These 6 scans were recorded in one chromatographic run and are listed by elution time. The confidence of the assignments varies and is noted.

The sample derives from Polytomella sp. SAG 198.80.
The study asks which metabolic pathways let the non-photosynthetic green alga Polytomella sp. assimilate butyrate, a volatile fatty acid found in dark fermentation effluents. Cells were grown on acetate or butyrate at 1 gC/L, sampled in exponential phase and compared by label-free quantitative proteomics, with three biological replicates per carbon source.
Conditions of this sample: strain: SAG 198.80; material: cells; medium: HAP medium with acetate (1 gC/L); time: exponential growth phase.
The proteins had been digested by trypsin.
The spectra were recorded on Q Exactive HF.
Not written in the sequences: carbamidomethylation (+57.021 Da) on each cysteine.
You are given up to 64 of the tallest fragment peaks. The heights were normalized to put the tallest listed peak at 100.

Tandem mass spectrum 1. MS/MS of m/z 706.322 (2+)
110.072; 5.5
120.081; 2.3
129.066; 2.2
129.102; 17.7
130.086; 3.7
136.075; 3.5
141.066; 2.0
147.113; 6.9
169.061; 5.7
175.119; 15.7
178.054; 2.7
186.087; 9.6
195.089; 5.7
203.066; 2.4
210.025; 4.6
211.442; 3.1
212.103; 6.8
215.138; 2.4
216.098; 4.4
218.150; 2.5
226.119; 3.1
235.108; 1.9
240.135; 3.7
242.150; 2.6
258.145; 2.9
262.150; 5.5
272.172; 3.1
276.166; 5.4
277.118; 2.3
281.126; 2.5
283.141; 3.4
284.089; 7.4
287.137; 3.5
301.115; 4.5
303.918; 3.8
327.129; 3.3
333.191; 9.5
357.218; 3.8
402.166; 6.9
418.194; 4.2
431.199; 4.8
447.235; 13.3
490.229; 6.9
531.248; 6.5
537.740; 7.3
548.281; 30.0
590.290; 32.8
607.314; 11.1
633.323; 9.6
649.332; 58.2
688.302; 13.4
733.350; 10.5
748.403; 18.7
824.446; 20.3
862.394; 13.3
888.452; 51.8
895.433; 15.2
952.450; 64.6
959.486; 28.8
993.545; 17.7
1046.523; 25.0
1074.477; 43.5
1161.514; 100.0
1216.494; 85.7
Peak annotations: nothing assigned
Interpretation: unassigned

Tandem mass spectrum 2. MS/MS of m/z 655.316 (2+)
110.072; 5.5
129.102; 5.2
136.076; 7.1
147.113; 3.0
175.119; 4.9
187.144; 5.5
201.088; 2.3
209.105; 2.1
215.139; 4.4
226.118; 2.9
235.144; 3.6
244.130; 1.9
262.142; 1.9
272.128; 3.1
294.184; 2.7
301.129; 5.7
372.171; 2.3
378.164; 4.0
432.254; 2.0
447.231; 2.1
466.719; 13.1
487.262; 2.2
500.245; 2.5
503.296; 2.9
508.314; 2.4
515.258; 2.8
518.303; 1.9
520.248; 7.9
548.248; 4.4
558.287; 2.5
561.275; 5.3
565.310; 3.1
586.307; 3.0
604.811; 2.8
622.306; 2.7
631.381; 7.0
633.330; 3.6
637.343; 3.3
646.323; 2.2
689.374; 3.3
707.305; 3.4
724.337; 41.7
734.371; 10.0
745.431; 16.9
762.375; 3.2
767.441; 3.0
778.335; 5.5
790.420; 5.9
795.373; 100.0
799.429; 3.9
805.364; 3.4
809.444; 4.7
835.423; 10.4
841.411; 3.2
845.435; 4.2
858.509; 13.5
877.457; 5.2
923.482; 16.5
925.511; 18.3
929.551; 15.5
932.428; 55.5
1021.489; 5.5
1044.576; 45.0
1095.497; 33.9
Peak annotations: 175.119 -> y1 +R; 432.254 -> y4 +SVA; 503.296 -> y5 +A; 689.374 -> y6 +W; 790.420 -> y7 +T; 877.457 -> y8 +S; 1021.489 -> y10 +GS
Interpretation: SSGGGSSTWASVAR [likely, 75%] or anything else [long shot, 25%]

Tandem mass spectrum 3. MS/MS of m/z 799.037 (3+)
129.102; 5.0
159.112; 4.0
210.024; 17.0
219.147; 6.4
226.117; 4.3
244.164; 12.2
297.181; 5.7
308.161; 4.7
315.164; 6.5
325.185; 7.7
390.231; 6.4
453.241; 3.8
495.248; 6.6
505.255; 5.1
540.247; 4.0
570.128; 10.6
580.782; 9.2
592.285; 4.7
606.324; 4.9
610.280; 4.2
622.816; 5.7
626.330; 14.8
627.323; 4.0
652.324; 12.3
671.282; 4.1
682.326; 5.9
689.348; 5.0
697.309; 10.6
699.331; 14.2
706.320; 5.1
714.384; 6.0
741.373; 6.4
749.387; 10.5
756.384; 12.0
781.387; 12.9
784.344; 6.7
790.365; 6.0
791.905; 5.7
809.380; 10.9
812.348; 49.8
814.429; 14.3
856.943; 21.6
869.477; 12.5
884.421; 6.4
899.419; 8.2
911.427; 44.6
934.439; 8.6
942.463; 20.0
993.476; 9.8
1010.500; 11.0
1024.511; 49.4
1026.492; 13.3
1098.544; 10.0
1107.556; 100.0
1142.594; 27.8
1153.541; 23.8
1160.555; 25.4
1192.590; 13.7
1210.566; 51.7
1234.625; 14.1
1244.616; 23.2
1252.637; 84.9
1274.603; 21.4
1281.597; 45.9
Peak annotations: nothing assigned
Interpretation: unknown

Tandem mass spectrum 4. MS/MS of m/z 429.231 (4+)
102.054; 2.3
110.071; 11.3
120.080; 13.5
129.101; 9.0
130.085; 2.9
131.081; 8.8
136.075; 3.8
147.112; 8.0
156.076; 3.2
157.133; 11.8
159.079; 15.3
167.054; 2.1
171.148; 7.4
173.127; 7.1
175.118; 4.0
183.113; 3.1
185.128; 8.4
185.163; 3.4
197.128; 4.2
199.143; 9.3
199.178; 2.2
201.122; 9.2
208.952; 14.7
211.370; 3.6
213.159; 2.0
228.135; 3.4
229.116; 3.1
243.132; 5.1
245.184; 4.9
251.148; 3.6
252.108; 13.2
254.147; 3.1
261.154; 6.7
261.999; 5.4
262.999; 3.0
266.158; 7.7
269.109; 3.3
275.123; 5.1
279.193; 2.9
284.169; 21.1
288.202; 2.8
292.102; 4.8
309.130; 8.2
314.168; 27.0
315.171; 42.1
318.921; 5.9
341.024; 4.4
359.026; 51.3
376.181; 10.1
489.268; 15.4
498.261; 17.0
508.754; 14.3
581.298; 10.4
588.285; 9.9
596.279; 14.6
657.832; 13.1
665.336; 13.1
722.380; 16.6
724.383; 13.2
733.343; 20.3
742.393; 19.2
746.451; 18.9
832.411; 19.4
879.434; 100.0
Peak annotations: nothing assigned
Interpretation: no reliable match

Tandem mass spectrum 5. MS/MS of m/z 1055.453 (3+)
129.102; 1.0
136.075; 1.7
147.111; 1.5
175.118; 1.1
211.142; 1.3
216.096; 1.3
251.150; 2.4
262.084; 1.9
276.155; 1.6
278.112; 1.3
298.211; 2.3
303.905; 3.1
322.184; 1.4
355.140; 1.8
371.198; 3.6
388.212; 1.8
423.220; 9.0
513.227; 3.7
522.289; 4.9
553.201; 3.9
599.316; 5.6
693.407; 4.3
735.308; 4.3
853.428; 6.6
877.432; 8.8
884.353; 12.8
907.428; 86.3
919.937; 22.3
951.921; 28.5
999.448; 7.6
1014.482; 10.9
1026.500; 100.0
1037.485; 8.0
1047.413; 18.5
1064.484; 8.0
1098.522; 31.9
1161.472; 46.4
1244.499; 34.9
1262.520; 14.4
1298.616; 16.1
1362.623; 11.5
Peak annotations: 147.111 -> y1 +K; 276.155 -> y2 +E; 423.220 -> y3 +F; 522.289 -> y4 +V; 999.448 -> y8; 1362.623 -> y11 +SIY; 951.921 -> y15(2+); 251.150 -> b2 +IH; 322.184 -> b3 +A; 884.353 -> b8; 1047.413 -> b9 +Y; 1161.472 -> b10 +N; 1262.520 -> b11 +T; 129.102 -> y1-18; 1098.522 -> y9-64; 735.308 -> b7-18; 1244.499 -> b11-18; 355.140 -> PPC internal; 136.075 -> imm. Y
Interpretation: IHADNDSMYNTPPCWSIYM(+15.99)CGLVFEK [very likely, 90%]
PTMs: oxidation on M19
Formula: C139H202N34O43S4
Bonds covered: 12 of 25
Residues whose order the peaks leave open: I1-H2, D4-M8, P12-W15, S16-Y18, M19-L22

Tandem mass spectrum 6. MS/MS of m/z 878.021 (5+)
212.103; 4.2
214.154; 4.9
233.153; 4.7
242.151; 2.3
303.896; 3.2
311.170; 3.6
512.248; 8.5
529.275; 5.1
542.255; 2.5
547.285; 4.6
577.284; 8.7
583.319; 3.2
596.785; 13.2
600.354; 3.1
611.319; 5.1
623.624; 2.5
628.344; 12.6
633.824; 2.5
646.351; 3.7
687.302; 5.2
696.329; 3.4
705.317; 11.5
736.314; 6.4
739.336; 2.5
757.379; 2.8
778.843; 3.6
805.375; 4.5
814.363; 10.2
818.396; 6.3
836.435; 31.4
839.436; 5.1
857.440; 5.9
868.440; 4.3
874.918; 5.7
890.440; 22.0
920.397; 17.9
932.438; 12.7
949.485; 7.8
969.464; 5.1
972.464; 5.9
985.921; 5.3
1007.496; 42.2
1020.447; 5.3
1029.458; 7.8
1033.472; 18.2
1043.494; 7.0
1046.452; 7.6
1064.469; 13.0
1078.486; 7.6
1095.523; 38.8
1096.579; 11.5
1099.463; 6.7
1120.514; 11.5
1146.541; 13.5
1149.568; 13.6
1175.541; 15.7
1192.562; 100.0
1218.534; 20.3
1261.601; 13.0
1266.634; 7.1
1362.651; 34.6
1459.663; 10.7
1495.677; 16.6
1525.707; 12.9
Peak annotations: 542.255 -> y4; 705.317 -> y5 +Y; 818.396 -> y6 +L; 932.438 -> y7 +N; 1095.523 -> y8 +Y; 1192.562 -> y9 +P; 596.785 -> y9(2+); 1362.651 -> y11 +GL; 1525.707 -> y12 +Y; 242.151 -> b2 +QI; 547.285 -> b5 +FGT; 646.351 -> b6 +V; 857.440 -> b8 +PN; 687.302 -> y5-18; 1078.486 -> y8-17; 1175.541 -> y9-17; 1033.472 -> y17-17(2+); 1261.601 -> y21-18(2+); 529.275 -> b5-18; 628.344 -> b6-18; 839.436 -> b8-18; 214.154 -> a2; 212.103 -> PN internal; 311.170 -> VPN internal
Interpretation: QIFGTVPNVGVFDTAYHQTMPAHAFMYGLPYNLYEEHK [very likely, 90%]
PTMs: none
Formula: C204H289N49O56S2
Bonds covered: 12 of 37
Residues whose order the peaks leave open: Q1-I2, F3-T5, P7-N8, V9-M26, G28-L29, E35-K38